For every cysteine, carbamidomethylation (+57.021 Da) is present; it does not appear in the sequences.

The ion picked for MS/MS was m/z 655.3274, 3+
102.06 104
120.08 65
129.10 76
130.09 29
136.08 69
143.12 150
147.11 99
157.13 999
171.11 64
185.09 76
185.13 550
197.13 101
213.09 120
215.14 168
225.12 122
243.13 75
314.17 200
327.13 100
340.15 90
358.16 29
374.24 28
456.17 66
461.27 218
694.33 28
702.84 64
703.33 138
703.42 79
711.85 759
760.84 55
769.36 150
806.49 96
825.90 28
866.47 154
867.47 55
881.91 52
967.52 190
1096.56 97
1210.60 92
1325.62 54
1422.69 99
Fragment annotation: 703.42 -> y6; 866.47 -> y7 +Y; 967.52 -> y8 +T; 1096.56 -> y9 +E; 1210.60 -> y10 +N; 1325.62 -> y11 +D; 1422.69 -> y12 +P; 711.85 -> y12++; 769.36 -> y13++ +D; 825.90 -> y14++ +L; 185.13 -> b2 +AL; 314.17 -> b3 +E; 702.84 -> y12-H2O++; 703.33 -> y12-NH3++; 760.84 -> y13-NH3++; 881.91 -> y15-NH3++; 157.13 -> a2; 136.08 -> Y immonium
Rank 1: ALELDPDNETYKSN[Deamidated]LKI
How sure: tentative

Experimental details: The sample was prepared from Homo sapiens. Sample details: extract: diGly (K-epsilon-GG) ubiquitin remnant enrichment; method: triplex SILAC (light/medium/heavy), basic reversed-phase fractionation, Q Exactive; silac mix: light DMSO, medium lenalidomide 1 uM, heavy lenalidomide 10 uM; fraction: 1. MS/MS fragmentation: HCD.